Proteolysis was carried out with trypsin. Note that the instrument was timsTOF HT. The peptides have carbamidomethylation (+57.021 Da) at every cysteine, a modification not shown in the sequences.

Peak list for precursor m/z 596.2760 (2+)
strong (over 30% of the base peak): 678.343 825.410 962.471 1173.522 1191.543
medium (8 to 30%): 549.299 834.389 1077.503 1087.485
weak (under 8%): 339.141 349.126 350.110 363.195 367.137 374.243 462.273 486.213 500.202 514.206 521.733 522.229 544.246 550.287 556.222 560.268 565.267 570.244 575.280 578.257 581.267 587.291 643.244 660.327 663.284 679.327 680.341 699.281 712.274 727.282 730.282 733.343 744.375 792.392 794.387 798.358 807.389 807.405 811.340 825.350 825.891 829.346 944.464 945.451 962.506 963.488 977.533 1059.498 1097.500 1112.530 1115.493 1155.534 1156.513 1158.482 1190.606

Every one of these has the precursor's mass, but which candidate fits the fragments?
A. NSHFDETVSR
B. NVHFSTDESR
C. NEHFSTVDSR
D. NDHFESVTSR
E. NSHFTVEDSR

D. For the b and y ions, the match counts are 5 for A, 1 for B, 1 for C, 12 for D and 3 for E.

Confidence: 99%
Peak labels:
m/z 339.14: a3
m/z 349.13: b3-18
m/z 350.11: b3-17
m/z 363.20: y3
m/z 367.14: b3
m/z 462.27: y4
m/z 486.21: a4
m/z 514.21: b4
m/z 549.30: y5
m/z 643.24: b5
m/z 660.33: y6-18
m/z 678.34: y6
m/z 712.27: b6-18
m/z 730.28: b6
m/z 807.41: y7-18
m/z 811.34: b7-18
m/z 825.41: y7
m/z 829.35: b7
m/z 944.46: y8-18
m/z 945.45: y8-17
m/z 962.47: y8
m/z 1059.50: y9-18
m/z 1077.50: y9
m/z 1191.54: precursor